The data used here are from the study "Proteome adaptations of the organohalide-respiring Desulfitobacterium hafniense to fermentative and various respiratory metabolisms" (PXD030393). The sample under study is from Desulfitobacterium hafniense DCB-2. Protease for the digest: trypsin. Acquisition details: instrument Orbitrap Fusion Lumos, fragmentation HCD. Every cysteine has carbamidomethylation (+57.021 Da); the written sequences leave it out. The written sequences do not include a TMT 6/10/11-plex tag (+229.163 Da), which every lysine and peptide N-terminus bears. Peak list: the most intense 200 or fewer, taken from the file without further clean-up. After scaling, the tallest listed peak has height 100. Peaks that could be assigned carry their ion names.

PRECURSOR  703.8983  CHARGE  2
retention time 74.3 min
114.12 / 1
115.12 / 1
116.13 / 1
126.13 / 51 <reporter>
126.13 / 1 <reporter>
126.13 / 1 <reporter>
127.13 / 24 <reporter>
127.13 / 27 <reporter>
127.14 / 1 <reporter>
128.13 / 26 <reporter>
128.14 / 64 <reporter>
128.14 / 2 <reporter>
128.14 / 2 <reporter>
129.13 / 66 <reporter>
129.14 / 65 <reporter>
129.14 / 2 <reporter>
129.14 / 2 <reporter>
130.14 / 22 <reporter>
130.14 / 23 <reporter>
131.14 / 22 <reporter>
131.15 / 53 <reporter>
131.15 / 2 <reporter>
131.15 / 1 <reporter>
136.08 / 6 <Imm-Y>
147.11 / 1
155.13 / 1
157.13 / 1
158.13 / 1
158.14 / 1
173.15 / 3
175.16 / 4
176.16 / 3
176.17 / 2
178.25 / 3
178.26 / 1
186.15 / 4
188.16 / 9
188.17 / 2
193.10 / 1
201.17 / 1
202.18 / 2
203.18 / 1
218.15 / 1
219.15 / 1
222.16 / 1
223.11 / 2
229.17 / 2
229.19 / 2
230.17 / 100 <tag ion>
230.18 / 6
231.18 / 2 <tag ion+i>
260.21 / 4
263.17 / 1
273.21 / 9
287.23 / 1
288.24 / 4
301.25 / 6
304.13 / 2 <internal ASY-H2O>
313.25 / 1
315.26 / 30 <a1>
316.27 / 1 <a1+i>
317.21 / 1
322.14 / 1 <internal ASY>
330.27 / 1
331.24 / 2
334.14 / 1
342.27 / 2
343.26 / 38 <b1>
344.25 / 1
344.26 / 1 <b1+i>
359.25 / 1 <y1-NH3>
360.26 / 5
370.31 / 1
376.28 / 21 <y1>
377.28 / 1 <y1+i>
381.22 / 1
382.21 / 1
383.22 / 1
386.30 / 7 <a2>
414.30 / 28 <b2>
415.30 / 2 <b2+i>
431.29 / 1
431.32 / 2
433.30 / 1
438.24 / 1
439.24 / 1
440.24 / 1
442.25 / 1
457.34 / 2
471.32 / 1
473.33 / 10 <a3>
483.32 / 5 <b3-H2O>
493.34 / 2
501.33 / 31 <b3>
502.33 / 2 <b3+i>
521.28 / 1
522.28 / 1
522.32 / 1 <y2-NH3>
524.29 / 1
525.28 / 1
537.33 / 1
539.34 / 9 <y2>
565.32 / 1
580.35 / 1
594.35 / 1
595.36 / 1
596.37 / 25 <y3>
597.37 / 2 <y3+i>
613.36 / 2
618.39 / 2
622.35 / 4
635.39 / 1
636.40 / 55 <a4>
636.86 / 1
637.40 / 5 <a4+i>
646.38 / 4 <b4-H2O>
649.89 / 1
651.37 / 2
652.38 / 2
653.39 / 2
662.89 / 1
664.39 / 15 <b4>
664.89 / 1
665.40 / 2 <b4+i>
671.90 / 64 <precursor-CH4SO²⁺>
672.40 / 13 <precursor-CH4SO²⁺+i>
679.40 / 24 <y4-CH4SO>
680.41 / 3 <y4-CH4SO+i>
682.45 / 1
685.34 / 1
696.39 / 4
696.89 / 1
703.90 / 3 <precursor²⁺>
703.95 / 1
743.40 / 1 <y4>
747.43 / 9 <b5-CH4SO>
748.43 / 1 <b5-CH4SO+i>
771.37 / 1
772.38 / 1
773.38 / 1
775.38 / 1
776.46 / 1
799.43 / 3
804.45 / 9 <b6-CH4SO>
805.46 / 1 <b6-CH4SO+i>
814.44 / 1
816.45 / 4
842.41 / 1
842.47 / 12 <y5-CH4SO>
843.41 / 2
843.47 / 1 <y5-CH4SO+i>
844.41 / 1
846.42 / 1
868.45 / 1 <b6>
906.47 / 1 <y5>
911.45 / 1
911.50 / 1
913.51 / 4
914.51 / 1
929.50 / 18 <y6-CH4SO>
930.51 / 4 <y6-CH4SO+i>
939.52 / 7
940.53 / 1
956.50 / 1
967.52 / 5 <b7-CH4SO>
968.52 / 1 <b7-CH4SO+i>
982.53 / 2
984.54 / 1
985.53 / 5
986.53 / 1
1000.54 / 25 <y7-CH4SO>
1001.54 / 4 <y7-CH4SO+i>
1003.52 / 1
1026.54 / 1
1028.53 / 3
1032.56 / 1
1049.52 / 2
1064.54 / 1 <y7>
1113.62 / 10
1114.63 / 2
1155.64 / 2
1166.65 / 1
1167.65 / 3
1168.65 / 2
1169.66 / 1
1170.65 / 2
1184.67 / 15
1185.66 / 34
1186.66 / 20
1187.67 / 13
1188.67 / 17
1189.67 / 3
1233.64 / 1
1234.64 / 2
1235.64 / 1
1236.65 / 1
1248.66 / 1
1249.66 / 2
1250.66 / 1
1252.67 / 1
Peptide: LASYM[Oxidation]GYK (prob. 0.99)
Elemental formula: C59[13C]8H105N11[15N]2O17S | Calculated monoisotopic mass: 1405.7681 Da | Error: +9.9 ppm | Intensity explained: 76% | Backbone bonds with an ion: 7 of 7 | Protein match: Chromate transporter (Dhaf_2840, B8FXE5) | Taxon: Desulfitobacterium hafniense | Measured neutral mass: 1405.782 Da